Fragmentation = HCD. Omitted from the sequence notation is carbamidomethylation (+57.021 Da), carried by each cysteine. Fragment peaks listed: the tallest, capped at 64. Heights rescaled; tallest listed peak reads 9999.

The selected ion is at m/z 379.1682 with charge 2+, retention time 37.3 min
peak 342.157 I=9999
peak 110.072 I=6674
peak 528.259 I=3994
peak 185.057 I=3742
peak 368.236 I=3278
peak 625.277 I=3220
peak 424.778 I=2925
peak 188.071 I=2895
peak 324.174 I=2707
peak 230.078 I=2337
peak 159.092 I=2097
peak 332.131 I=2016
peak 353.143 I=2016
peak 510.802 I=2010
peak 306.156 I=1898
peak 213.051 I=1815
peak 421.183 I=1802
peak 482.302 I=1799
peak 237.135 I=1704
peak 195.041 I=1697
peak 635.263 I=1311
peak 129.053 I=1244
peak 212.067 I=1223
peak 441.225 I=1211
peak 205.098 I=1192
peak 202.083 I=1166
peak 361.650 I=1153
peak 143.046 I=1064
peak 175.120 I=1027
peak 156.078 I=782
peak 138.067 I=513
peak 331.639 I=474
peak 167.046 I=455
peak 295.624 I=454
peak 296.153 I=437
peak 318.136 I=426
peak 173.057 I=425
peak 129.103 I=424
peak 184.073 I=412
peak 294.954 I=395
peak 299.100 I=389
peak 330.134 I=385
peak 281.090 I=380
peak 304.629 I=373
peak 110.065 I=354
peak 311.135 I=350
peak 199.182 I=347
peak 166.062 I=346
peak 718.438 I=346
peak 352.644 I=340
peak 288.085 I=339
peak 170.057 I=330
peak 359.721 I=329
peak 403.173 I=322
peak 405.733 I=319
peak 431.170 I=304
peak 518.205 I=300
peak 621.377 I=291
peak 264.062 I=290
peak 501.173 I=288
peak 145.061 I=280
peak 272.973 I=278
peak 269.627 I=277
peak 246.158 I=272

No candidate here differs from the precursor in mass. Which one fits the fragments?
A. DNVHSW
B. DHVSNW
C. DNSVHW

DNSVHW, listed as C. Matched b and y ions stand at 3 for A, 1 for B and 5 for C.

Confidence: strong
Explained peaks:
110.072 → immonium H
159.092 → immonium W
202.083 → a(2)
205.098 → y(1)
212.067 → b(2)-H2O
213.051 → b(2)-NH3
230.078 → b(2)
237.135 → int. VH
299.100 → b(3)-H2O
342.157 → y(2)
441.225 → y(3)
528.259 → y(4)
625.277 → y(5)-NH3